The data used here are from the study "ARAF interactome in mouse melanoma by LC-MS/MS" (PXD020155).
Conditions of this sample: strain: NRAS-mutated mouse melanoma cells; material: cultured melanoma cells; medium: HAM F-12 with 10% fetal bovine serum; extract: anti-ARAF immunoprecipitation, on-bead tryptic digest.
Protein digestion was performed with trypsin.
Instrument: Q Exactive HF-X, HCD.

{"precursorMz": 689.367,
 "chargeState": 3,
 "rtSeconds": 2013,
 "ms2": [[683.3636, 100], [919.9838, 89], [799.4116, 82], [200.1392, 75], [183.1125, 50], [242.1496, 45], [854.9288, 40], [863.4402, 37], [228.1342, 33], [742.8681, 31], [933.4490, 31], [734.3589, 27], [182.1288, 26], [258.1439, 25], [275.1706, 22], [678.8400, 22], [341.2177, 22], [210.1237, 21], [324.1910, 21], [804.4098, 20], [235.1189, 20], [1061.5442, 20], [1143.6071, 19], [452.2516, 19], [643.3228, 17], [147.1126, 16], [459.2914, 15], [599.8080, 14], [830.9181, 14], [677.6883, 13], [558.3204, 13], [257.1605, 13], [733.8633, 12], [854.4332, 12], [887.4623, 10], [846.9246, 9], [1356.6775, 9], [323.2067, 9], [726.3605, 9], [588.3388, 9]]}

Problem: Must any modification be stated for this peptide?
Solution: No modifications to list.

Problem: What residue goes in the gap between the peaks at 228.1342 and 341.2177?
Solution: The observed gap, 113.0835, agrees with the residue mass of leucine or isoleucine (L/I), 113.0841.

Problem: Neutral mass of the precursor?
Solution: Using (m/z − 1.00728) × 3, the mass is 2065.079 Da.

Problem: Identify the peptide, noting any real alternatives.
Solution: QVLQLQASHKESEEALQK (99%)

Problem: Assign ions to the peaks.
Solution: 147.1126: y1, 200.1392: a2, 210.1237: b2-18, 228.1342: b2, 242.1496: int LQ, 257.1605: y2-18, 258.1439: y2-17, 275.1706: y2, 323.2067: b3-18, 324.1910: b3-17, 341.2177: b3, 452.2516: b4-17, 459.2914: y4, 558.3204: b10-18^2, 588.3388: y5, 599.8080: y10^2, 643.3228: y11^2, 678.8400: y12^2, 683.3636: precursor-18^3, 733.8633: y13-18^2, 734.3589: y13-17^2, 742.8681: y13^2, 799.4116: y14^2, 804.4098: y7, 830.9181: b15-18^2, 854.4332: y15-18^2, 854.9288: y15-17^2, 863.4402: y15^2, 887.4623: b16-18^2, 919.9838: y16^2, 933.4490: y8, 1061.5442: y9, 1356.6775: y12

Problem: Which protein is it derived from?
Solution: Ribosome-binding protein 1 (Rrbp1, Q99PL5), residues 1068 to 1085 (not unique: other genes encoding it, 1).

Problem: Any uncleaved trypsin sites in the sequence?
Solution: Missed cleavage count: 1; located after K10.